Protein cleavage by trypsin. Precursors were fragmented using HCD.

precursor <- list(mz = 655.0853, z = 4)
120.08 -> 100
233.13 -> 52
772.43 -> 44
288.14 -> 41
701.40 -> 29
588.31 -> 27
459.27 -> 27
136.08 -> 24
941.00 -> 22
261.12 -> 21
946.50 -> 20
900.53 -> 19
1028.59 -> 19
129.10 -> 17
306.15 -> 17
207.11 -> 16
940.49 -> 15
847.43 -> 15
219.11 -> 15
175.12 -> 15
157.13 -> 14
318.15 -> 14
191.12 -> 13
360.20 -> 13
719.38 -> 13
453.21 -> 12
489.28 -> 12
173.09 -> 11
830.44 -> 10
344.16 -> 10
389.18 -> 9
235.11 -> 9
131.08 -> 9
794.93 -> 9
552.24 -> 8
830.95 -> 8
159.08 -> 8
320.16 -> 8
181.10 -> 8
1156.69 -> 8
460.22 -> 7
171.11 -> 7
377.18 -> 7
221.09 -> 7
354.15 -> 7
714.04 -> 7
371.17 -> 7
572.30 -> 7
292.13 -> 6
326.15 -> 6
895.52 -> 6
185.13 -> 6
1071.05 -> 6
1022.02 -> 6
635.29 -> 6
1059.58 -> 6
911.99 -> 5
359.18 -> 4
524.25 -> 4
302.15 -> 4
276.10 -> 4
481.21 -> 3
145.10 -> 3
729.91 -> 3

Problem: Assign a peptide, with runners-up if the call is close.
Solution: ASFATPYGYAMETAKQKALEVANR
Estimated probability: 99%

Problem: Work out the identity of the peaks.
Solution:
120.08  imm F
131.08  a2
136.08  imm Y
145.10  AT-CO internal
157.13  AL-CO internal
159.08  b2
171.11  VA internal
173.09  AT internal
175.12  y1
185.13  AL internal
191.12  FA-CO internal
207.11  SF-CO internal
219.11  FA internal
221.09  YG internal
233.13  PY-CO internal
235.11  SF internal
261.12  PY internal
288.14  b3-H2O
292.13  GYA internal
302.15  FAT-H2O internal
306.15  b3
318.15  PYG internal
320.16  FAT internal
359.18  b4-H2O
360.20  y3
377.18  b4
459.27  y4
460.22  b5-H2O
481.21  PYGY internal
588.31  y5
701.40  y6
714.04  y19³⁺
772.43  y7
794.93  y14²⁺
900.53  y8
911.99  y16²⁺
940.49  y17²⁺
941.00  y17²⁺ iso1
1022.02  y18²⁺
1028.59  y9
1156.69  y10

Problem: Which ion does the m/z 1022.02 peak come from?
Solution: For m/z 1022.02, the assignment is y18²⁺: the last 18 residues (YGYAMETAKQKALEVANR), charge 2+.

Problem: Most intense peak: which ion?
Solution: m/z 120.08 represents imm F, namely the immonium ion of phenylalanine.

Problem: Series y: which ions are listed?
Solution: y1, y3, y4, y5, y6, y7, y8, y9, y10, y14, y16, y17, y18 and y19.

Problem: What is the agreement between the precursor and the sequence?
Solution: Since the calculated m/z is 655.0824, the error works out to +4.4 ppm.